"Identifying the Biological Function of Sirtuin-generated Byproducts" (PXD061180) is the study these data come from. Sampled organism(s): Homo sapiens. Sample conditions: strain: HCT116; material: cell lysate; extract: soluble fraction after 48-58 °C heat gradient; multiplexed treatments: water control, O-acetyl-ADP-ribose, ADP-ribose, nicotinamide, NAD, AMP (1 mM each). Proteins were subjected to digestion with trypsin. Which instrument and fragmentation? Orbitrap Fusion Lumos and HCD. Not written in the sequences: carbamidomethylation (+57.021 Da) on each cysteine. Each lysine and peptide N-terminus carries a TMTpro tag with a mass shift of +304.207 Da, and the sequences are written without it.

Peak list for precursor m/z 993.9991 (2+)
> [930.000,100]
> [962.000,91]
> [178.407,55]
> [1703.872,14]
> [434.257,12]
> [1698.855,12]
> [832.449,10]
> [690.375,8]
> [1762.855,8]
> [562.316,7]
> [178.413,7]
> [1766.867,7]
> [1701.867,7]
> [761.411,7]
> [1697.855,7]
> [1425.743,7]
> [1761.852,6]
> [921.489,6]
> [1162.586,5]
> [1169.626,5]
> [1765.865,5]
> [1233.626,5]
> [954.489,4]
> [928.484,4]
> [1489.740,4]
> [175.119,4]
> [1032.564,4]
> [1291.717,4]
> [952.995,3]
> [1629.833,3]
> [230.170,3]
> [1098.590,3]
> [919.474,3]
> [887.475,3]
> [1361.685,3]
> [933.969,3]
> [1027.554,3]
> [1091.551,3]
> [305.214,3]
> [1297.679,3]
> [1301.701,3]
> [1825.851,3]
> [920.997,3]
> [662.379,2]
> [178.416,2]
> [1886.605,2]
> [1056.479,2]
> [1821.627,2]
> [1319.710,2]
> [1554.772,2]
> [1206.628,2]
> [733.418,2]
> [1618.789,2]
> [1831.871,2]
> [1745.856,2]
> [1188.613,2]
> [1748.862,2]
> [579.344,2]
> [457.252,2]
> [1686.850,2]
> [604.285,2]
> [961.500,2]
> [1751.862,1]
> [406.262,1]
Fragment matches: y1 (175.119) | intact tag (305.214) | a1 (406.262) | b1 (434.257) | y4-CH4SO (457.252) | b2 (562.316) | y5-CH4SO (604.285) | a3 (662.379) | b3 (690.375) | a4 (733.418) | b4 (761.411) | b5 (832.449) | precursor-CH4SO^2+ (962.000) | b7 (1032.564) | y9 (1056.479) | y10-CH4SO (1091.551) | y11-CH4SO (1162.586) | b9-H2O (1188.613) | b9 (1206.628) | y12-CH4SO (1233.626) | a10 (1291.717) | b10-H2O (1301.701) | b10 (1319.710) | y13-CH4SO (1361.685) | y14-CH4SO (1489.740)
Likeliest peptide: EQQAAVTSSIM[+15.9949]QAM[+15.9949]R
Confidence in the match: 90%
PTMs: oxidation on M11 and oxidation on M14 | Chemical formula: C74[13C]7H140N22[15N]2O29S2 | Calculated mass: 1985.9835 Da | Error: +0.1 ppm | Cleavages seen: 10 of 14 | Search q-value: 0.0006 | From protein: Enhancer of mRNA-decapping protein 4 (EDC4, Q6P2E9) | Measured neutral mass: 1985.984 Da | Order not shown by the fragments: M11-M14